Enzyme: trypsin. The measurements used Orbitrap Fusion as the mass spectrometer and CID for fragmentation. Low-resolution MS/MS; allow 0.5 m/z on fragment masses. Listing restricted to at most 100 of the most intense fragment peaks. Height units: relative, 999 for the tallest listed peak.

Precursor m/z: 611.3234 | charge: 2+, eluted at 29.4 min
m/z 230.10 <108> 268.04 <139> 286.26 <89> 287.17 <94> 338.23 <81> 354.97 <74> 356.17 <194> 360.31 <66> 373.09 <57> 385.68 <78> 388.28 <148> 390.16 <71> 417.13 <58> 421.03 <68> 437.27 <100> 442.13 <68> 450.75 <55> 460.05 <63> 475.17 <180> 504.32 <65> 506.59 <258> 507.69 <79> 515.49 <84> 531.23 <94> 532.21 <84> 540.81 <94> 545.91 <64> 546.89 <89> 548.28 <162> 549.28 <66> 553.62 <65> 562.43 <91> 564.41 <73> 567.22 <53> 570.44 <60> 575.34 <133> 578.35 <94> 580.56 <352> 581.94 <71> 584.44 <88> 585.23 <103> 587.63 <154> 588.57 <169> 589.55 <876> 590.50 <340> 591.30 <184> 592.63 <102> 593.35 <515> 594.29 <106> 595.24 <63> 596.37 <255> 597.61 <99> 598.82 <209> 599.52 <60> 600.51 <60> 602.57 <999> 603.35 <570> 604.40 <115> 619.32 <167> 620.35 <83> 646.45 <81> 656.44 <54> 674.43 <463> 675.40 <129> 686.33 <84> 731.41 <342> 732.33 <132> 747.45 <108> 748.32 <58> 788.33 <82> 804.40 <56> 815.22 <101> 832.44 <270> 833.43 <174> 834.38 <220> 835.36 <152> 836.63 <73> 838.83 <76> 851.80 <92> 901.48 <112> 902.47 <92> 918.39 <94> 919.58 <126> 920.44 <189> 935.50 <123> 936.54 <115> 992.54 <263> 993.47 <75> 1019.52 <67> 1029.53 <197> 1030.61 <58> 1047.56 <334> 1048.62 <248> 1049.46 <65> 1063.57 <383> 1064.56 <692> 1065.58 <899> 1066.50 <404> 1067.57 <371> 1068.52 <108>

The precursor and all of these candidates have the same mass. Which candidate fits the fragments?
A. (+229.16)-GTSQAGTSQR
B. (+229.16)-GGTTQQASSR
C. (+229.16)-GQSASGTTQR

A fits best. The b and y ion matches total 15 for A, 7 for B and 6 for C.

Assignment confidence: 0.99
Matched peaks:
390.16 → y(3)
548.28 → y(5)
619.32 → y(6)
747.45 → y(7)
834.38 → y(8)
935.50 → y(9)
287.17 → b(1)
388.28 → b(2)
475.17 → b(3)
674.43 → b(5)
731.41 → b(6)
832.44 → b(7)
919.58 → b(8)
1047.56 → b(9)
531.23 → y(5)-NH3
656.44 → b(5)-H2O
901.48 → b(8)-H2O
1029.53 → b(9)-H2O
360.31 → a(2)
575.34 → a(4)
1019.52 → a(9)
602.57 → p-H2O++
549.28 → y(5) isotope
620.35 → y(6) isotope
675.40 → b(5) isotope
732.33 → b(6) isotope
748.32 → y(7) isotope
833.43 → b(7) isotope
835.36 → y(8) isotope
1048.62 → b(9) isotope